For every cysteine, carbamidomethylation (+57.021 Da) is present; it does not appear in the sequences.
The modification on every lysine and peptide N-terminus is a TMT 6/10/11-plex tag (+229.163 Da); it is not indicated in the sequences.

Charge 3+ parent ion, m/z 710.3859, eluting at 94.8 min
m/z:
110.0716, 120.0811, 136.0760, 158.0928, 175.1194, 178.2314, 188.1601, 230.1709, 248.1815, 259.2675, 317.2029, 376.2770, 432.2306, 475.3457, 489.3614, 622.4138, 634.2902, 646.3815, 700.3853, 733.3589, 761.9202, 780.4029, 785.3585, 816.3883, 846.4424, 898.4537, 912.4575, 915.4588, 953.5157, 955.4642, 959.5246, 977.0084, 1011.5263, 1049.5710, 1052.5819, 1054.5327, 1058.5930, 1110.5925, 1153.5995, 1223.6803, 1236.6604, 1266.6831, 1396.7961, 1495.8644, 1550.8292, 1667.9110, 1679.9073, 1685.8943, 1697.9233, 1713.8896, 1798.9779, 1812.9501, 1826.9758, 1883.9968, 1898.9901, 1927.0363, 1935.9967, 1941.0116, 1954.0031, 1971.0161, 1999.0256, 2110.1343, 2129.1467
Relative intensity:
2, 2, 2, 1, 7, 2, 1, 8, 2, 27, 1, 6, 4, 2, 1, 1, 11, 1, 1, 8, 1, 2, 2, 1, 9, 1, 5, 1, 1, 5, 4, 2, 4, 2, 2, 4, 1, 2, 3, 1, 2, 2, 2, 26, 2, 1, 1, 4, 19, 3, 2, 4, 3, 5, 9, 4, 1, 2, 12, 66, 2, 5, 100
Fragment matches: none made
Candidate peptides: unknown
Precursor neutral mass: 2128.136 Da

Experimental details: The biological source of the sample is Bacillus subtilis PY79. The sample: strain: PY79; material: mature spores; extract: high pH reversed-phase peptide fraction; fraction: 5. The digesting enzyme was trypsin. Recorded on Orbitrap Fusion.